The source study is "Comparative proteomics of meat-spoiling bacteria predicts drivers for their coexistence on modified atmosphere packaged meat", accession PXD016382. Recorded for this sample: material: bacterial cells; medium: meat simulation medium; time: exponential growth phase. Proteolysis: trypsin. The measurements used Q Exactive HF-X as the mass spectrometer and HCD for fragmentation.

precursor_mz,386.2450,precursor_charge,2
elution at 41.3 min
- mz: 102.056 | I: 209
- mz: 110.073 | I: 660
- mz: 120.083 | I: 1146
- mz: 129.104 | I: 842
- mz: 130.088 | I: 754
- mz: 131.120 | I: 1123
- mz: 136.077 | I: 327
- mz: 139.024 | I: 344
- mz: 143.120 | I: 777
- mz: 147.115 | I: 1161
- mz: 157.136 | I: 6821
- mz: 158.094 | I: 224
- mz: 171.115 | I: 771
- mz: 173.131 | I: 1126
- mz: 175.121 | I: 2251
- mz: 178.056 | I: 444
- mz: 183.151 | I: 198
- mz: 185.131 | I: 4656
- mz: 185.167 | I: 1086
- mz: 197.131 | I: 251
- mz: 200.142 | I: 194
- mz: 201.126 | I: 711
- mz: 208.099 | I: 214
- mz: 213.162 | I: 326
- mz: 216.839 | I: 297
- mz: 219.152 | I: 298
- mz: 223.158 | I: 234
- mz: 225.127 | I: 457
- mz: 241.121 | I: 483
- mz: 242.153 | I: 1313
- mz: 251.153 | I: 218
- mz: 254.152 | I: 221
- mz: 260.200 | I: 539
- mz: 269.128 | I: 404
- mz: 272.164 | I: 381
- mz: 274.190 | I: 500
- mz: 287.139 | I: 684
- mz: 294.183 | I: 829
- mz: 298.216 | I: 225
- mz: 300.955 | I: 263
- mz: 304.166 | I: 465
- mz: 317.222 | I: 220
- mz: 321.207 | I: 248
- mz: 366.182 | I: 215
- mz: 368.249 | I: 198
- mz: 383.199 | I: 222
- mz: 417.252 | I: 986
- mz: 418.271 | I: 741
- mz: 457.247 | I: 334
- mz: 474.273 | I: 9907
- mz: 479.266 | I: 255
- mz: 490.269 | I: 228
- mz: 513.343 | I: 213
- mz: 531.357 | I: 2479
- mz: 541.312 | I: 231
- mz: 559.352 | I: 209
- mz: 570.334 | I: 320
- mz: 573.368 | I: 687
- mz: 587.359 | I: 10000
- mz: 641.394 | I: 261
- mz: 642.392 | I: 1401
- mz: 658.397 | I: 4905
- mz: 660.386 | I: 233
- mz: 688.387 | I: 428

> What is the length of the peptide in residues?
7 amino acid residues.

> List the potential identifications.
LAIGIER
Match confidence: high, 99%

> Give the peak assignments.
m/z 102.056: imm E
m/z 143.120: int(IG-CO)
m/z 157.136: a2
m/z 158.094: y1-NH3
m/z 171.115: int(IG)
m/z 175.121: y1
m/z 185.131: b2
m/z 242.153: int(AIG)
m/z 287.139: y2-NH3
m/z 294.183: y5^2
m/z 298.216: b3
m/z 304.166: y2
m/z 417.252: y3
m/z 457.247: y4-NH3
m/z 474.273: y4
m/z 570.334: y5-NH3
m/z 587.359: y5
m/z 658.397: y6

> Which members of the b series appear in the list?
b2 and b3.